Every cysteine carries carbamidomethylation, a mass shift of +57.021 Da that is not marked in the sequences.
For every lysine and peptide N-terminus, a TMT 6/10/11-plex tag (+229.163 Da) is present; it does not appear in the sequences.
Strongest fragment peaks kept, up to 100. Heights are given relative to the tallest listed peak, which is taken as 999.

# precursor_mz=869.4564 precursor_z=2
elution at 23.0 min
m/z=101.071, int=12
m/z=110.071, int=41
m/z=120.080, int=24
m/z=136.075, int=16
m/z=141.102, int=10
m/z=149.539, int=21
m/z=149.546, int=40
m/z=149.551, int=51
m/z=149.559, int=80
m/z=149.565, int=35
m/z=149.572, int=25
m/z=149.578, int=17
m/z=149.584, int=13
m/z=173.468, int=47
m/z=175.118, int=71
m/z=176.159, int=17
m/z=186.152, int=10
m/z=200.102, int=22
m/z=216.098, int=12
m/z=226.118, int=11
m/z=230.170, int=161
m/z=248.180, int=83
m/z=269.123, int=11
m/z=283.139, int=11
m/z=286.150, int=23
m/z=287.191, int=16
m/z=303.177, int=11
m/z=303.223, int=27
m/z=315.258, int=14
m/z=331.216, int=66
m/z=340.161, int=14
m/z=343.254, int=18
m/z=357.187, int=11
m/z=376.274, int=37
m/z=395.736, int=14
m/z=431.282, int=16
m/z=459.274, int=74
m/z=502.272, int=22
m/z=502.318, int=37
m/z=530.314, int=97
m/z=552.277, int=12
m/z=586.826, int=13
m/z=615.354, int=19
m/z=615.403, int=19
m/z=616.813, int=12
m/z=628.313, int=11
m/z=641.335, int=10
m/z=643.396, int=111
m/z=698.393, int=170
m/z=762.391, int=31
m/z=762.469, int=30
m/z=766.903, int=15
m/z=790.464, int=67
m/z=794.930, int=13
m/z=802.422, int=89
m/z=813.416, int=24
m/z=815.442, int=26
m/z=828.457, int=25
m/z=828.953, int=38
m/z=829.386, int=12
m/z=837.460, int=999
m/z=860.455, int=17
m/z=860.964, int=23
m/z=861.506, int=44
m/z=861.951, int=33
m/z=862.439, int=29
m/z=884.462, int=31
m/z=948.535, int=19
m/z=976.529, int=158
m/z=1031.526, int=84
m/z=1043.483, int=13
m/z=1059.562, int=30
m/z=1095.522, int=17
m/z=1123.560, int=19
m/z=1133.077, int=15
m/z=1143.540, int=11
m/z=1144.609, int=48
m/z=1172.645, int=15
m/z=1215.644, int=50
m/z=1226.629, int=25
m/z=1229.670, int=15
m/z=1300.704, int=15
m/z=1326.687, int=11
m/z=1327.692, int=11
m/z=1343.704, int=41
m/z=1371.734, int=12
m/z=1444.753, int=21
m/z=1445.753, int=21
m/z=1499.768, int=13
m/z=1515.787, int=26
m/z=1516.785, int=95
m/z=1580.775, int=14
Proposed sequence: TQALFADM(+15.99)LGAAQR (confidence 99%)
Modified residues: oxidation on M8
Chemical formula: C72[13C]4H125N20[15N]O23S
Monoisotopic mass: 1736.9082 Da
Mass error: -5.7 ppm
Share of listed intensity explained: 69%
Backbone bonds with an ion: 11 of 13
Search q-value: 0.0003
Protein match: PH domain-containing protein (CTHT_0043960, G0S8Z2)
Position in protein: 309-322
Precursor neutral mass: 1736.898 Da
Annotated peaks: 101.071: imm Q, 120.080: imm F, 175.118: y1, 200.102: int. GAA, 230.170: tag ion, 286.150: y2-NH3, 303.177: y2, 303.223: a1, 331.216: b1, 357.187: y3-NH3, 431.282: a2, 459.274: b2, 502.272: y5, 502.318: a3, 530.314: b3, 615.354: y6, 615.403: a4, 643.396: b4, 698.393: y7-CH4SO, 762.391: y7, 762.469: a5, 790.464: b5, 813.416: y8-CH4SO, 837.460: prec-CH4SO++, 860.455: prec-H2O++, 860.964: prec-H2O++ iso1, 861.506: b6, 884.462: y9-CH4SO, 948.535: a7, 976.529: b7, 1031.526: y10-CH4SO, 1059.562: b8-CH4SO, 1095.522: y10, 1123.560: b8, 1144.609: y11-CH4SO, 1172.645: b9-CH4SO, 1215.644: y12-CH4SO, 1229.670: b10-CH4SO, 1300.704: b11-CH4SO, 1343.704: y13-CH4SO, 1371.734: b12-CH4SO

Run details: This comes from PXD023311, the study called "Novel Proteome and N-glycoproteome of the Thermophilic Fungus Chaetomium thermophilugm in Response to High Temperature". The sample was sourced from Thermochaetoides thermophila. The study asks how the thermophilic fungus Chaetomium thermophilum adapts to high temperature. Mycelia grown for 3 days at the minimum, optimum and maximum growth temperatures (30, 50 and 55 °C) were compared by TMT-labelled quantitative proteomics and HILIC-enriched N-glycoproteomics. Sample conditions: strain: CGMCC 3.17990; material: mycelium; medium: CCM medium; time: 3 days growth; temperature: 30, 50 and 55 °C mixed in one TMT set; fraction: 13. Enzymatic digestion was performed using trypsin. Data were collected with HCD fragmentation on Q Exactive Plus.